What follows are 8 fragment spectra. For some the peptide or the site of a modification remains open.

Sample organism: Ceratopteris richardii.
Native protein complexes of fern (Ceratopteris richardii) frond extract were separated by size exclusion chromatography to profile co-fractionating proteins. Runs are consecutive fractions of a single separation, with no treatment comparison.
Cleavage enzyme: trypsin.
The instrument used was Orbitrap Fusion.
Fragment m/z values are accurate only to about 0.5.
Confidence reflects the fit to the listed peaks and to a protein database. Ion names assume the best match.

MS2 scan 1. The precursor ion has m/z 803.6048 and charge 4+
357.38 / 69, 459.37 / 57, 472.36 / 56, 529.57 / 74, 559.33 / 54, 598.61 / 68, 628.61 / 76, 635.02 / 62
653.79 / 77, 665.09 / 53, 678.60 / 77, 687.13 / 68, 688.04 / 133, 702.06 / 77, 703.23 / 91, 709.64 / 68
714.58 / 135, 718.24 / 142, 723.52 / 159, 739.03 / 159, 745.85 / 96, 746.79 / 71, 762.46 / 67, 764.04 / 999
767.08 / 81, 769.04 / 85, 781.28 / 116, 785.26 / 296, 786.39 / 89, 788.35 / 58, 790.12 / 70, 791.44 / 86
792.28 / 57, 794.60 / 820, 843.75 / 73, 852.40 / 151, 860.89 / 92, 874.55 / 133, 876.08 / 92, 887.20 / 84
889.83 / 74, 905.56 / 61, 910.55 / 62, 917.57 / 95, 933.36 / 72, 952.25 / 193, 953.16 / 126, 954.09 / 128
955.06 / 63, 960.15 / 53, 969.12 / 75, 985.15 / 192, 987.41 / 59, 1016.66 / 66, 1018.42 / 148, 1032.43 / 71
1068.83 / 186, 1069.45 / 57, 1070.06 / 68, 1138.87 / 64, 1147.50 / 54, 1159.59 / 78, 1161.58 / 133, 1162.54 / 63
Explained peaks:
| m/z | ion |
|---|---|
| 917.57 | y9 |
| 1032.43 | y10 |
| 1161.58 | y11 |
| 745.85 | y14++ |
| 874.55 | y16++ |
| 1018.42 | y19++ |
| 1068.83 | y20++ |
| 887.20 | y25+++ |
| 952.25 | y27+++ |
| 985.15 | y28+++ |
| 860.89 | b16++ |
| 969.12 | b18++ |
| 1162.54 | y11 isotope |
Likeliest peptide: EEVGHLGHSETESAEQSEIEDGSSHSDLSK isolated at M+1
Probability correct: 0.98

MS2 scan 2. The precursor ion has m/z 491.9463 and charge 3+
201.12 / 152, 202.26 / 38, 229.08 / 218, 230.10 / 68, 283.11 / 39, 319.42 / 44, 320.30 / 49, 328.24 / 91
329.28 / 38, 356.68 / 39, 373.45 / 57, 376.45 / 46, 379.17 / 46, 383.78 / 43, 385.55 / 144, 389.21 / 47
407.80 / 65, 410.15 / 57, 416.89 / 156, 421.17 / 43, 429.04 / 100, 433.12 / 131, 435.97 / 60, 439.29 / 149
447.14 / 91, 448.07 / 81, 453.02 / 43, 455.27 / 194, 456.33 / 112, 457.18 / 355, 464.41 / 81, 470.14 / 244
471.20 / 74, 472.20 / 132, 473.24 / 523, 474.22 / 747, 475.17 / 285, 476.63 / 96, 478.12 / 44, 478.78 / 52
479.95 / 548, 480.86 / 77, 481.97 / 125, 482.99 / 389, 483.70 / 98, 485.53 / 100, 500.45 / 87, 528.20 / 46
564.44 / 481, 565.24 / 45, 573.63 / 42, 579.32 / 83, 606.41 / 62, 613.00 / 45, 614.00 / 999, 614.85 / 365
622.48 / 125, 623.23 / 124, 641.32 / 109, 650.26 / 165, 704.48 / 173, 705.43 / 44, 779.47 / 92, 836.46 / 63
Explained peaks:
| m/z | ion |
|---|---|
| 704.48 | y6 |
| 416.89 | y7++ |
| 473.24 | y8++ |
| 229.08 | b2 |
| 328.24 | b3 |
| 457.18 | b4 |
| 528.20 | b5 |
| 641.32 | b6 |
| 385.55 | b7++ |
| 472.20 | y4-H2O |
| 464.41 | y8-H2O++ |
| 564.44 | y10-H2O++ |
| 614.00 | y11-H2O++ |
| 201.12 | a2 |
| 705.43 | y6 isotope |
Likeliest peptide: DLVEAIQTLETLK isolated at M+1
Probability correct: 0.98

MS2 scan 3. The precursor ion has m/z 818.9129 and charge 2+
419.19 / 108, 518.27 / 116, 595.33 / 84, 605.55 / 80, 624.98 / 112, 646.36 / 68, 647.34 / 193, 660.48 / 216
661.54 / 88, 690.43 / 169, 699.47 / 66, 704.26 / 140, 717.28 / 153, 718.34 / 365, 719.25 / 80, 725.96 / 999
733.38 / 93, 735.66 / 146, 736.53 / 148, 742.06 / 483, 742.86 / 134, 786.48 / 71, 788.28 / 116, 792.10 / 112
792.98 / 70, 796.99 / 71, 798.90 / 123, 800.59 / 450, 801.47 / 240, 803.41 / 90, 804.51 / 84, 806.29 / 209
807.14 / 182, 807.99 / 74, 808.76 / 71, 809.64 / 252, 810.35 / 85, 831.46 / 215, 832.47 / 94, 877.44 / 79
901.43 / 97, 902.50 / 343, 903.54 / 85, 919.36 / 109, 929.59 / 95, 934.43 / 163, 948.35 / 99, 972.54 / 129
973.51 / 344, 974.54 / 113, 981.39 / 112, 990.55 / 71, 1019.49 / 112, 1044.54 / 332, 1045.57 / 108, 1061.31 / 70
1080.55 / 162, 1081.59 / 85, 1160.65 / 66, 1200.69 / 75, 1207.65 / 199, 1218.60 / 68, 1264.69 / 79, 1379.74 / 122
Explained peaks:
| m/z | ion |
|---|---|
| 419.19 | y4 |
| 518.27 | y5 |
| 647.34 | y6 |
| 718.34 | y7 |
| 831.46 | y8 |
| 902.50 | y9 |
| 973.51 | y10 |
| 1044.54 | y11 |
| 1207.65 | y12 |
| 1264.69 | y13 |
| 1379.74 | y14 |
| 690.43 | y14++ |
| 725.96 | y15++ |
| 806.29 | b9 |
| 919.36 | b10 |
| 990.55 | b11 |
| 1218.60 | b13 |
| 646.36 | b7-H2O |
| 717.28 | b8-H2O |
| 788.28 | b9-H2O |
| 901.43 | b10-H2O |
| 972.54 | b11-H2O |
| 1200.69 | b13-H2O |
| 719.25 | y7 isotope |
| 832.47 | y8 isotope |
| 903.54 | y9 isotope |
| 974.54 | y10 isotope |
| 1045.57 | y11 isotope |
Likeliest peptide: SVAN[Deamidated]GYAAALAEVGQSK
Probability correct: 0.98

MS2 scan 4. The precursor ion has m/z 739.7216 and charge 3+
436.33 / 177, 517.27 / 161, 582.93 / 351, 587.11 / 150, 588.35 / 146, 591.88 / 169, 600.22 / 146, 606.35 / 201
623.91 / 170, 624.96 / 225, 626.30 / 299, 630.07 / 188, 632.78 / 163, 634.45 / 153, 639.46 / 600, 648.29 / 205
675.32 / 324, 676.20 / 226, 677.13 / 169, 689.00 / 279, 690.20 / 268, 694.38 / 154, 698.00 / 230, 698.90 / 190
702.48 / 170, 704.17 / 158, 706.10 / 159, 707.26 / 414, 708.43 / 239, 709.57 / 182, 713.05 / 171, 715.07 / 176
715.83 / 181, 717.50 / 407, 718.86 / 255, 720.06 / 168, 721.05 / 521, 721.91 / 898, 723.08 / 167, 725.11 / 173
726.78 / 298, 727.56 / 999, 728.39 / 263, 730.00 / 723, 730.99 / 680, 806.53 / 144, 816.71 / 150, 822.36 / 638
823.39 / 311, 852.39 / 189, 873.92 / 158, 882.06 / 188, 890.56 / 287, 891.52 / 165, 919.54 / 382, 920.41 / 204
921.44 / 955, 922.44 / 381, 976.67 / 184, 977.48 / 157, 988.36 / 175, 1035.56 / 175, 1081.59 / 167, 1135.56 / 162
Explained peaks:
| m/z | ion |
|---|---|
| 436.33 | y4 |
| 606.35 | y6 |
| 707.26 | y7 |
| 822.36 | y8 |
| 921.44 | y9 |
| 1135.56 | y11 |
| 624.96 | y12++ |
| 675.32 | y13++ |
| 718.86 | y14++ |
| 1081.59 | b10 |
| 591.88 | b11++ |
| 698.00 | b13++ |
| 919.54 | b18++ |
| 1035.56 | b20++ |
| 582.93 | b11-H2O++ |
| 639.46 | b12-H2O++ |
| 648.29 | b12++ or b6-H2O |
| 882.06 | y17++ or b17-H2O++ |
| 708.43 | y7 isotope |
| 823.39 | y8 isotope |
| 922.44 | y9 isotope |
Likeliest peptide: IKPDPDNSTITIVDTGIGMTK isolated at M+1
Probability correct: 0.99

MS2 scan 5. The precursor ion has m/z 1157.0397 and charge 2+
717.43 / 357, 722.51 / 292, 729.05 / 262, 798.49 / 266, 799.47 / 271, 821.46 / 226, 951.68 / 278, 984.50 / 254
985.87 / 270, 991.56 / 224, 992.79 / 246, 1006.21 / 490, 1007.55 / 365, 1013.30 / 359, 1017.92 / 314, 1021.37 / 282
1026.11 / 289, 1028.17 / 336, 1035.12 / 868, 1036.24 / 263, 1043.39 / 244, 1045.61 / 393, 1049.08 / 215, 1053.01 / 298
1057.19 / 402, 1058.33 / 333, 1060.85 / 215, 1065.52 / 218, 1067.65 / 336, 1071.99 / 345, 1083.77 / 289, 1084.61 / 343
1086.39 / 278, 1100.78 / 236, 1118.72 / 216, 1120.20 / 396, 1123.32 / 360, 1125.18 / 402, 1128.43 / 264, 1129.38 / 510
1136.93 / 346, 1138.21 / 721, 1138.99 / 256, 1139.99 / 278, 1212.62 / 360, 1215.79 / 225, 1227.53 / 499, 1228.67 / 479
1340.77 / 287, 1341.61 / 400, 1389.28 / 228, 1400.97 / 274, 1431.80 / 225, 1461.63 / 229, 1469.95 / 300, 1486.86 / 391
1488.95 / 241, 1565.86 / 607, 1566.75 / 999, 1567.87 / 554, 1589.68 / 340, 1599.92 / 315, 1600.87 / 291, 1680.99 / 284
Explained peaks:
| m/z | ion |
|---|---|
| 722.51 | y6 |
| 821.46 | y7 |
| 984.50 | y8 |
| 1227.53 | y10 |
| 1340.77 | y11 |
| 1565.86 | y13 |
| 1680.99 | y14 |
| 1084.61 | b10 |
| 1212.62 | b11 |
| 1589.68 | b14 |
| 1228.67 | y10 isotope |
Likeliest peptide: VASEEDDPQLQDYVEGEFLK isolated at M+2
Probability correct: 0.90

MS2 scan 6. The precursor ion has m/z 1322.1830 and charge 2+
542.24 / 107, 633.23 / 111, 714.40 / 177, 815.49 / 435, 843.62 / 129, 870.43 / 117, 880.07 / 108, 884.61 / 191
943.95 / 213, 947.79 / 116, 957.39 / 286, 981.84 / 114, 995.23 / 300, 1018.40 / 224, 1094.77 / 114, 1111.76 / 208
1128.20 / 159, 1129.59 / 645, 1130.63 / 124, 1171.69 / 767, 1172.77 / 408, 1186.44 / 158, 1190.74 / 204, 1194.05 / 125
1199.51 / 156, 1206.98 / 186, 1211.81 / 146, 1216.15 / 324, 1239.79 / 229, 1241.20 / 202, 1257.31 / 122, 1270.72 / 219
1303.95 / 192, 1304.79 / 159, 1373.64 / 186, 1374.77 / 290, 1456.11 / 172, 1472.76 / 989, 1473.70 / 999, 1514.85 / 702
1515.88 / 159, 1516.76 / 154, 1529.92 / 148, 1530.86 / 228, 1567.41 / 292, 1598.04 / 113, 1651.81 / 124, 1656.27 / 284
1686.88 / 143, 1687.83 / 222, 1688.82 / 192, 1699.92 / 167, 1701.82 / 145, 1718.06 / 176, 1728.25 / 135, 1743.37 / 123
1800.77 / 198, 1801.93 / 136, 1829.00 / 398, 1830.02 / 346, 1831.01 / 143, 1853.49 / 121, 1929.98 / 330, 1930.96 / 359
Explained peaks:
| m/z | ion |
|---|---|
| 714.40 | y7 |
| 815.49 | y8 |
| 1171.69 | y12 |
| 1270.72 | y13 |
| 1514.85 | y15 |
| 1686.88 | y17 |
| 633.23 | b5 |
| 843.62 | b7 |
| 1129.59 | b10 |
| 1373.64 | b12 |
| 1472.76 | b13 |
| 1529.92 | b14 |
| 1699.92 | b16 |
| 1829.00 | b17 |
| 1929.98 | b18 |
| 1130.63 | b10 isotope |
| 1172.77 | y12 isotope |
| 1473.70 | b13 isotope |
| 1515.88 | y15 isotope |
| 1830.02 | b17 isotope |
| 1930.96 | b18 isotope |
Likeliest peptide: YQVIEPLNGDPFVGGLETPITSSPL
Probability correct: 0.90

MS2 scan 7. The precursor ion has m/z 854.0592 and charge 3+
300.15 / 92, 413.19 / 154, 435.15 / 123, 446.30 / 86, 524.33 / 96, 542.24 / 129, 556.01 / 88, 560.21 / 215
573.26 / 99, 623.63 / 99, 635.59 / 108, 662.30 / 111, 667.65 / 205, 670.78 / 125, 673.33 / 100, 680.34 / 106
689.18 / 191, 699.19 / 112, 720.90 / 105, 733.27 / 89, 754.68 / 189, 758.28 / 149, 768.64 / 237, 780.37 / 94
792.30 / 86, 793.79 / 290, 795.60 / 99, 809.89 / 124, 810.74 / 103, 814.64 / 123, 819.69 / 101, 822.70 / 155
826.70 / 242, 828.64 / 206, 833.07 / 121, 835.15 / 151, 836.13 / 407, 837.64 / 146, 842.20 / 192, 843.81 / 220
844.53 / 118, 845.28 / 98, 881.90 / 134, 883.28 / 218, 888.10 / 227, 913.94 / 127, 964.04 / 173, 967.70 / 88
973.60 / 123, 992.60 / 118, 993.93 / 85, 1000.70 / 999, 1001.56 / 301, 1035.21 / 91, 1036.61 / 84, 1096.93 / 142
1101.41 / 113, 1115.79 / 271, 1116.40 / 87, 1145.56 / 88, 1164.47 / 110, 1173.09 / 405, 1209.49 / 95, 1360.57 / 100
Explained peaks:
| m/z | ion |
|---|---|
| 680.34 | y6 |
| 1145.56 | y10 |
| 1360.57 | y13 |
| 888.10 | y17++ |
| 1000.70 | y20++ |
| 667.65 | y20+++ |
| 1115.79 | y22++ |
| 1173.09 | y23++ |
| 560.21 | b5 |
| 662.30 | y6-H2O |
| 542.24 | b5-H2O |
Likeliest peptide: LTDDDPGAAQNTSGANTHLPSSDFK isolated at M+1
Probability correct: 0.90

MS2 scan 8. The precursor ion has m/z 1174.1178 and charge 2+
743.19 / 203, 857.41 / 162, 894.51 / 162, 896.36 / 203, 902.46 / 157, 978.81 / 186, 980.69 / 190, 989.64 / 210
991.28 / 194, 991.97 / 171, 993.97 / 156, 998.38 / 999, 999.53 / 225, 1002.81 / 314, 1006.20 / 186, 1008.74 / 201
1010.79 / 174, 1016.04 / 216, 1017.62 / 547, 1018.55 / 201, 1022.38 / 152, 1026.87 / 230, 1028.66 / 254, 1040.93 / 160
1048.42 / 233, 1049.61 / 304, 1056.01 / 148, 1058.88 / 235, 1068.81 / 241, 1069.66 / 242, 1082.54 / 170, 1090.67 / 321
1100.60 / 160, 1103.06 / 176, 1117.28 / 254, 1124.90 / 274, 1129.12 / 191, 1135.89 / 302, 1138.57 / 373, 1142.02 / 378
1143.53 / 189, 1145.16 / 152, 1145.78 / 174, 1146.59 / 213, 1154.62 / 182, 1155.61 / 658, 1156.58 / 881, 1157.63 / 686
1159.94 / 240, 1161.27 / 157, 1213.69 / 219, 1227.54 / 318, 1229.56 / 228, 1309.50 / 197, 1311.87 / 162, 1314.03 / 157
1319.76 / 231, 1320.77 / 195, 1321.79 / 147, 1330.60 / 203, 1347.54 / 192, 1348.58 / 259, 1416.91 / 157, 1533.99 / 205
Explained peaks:
| m/z | ion |
|---|---|
| 998.38 | y9 |
| 1156.58 | y11 |
| 1319.76 | y12 |
| 1533.99 | y14 |
| 1347.54 | b14 |
| 1082.54 | y10-NH3 |
| 999.53 | y9 isotope |
| 1157.63 | y11 isotope |
| 1320.77 | y12 isotope |
Likeliest peptide: IAEAGAAVETLYGTPQDIEGVIK isolated at M+2
Probability correct: 0.50